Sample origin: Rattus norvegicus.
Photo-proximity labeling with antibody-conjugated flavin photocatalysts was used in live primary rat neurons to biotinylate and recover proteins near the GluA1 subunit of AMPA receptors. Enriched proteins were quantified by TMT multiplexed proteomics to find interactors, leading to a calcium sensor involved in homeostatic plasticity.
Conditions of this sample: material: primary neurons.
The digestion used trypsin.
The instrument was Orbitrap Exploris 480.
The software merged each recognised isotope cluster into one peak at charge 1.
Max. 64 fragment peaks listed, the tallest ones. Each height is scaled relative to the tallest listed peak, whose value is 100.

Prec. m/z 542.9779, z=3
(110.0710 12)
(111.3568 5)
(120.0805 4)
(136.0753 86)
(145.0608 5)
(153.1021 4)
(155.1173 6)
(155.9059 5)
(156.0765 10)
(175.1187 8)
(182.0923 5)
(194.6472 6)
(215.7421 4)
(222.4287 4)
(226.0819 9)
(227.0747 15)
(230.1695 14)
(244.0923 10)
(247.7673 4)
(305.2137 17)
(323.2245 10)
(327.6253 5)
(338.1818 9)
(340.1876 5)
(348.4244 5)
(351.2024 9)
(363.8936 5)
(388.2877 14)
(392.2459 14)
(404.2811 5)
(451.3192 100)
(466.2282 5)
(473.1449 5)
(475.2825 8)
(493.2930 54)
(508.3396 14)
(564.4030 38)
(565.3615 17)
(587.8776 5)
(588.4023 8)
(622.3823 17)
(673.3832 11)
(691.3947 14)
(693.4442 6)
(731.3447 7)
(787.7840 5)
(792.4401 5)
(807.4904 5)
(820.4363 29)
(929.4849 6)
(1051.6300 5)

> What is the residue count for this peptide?
Number of residues: 9.

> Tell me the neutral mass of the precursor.
M = (m/z − 1.00728) × 3 = 1625.912 Da.

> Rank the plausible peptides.
1. [TMTpro]-STPTENELK[TMTpro]	99%

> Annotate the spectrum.
internal-EN-H2O 226.0819 | internal-EN 244.0923 | whole tag 305.2137 | b1 392.2459 | y1 451.3192 | b2-H2O 475.2825 | b2 493.2930 | y2 564.4030 | b4-H2O 673.3832 | b4 691.3947 | y3 693.4442 | a5 792.4401 | y4 807.4904 | b5 820.4363

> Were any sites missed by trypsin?
No missed cleavages.

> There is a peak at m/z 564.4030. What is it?
The peak at m/z 564.4030 belongs to y2, i.e. the last 2 residues (LK), charge 1+.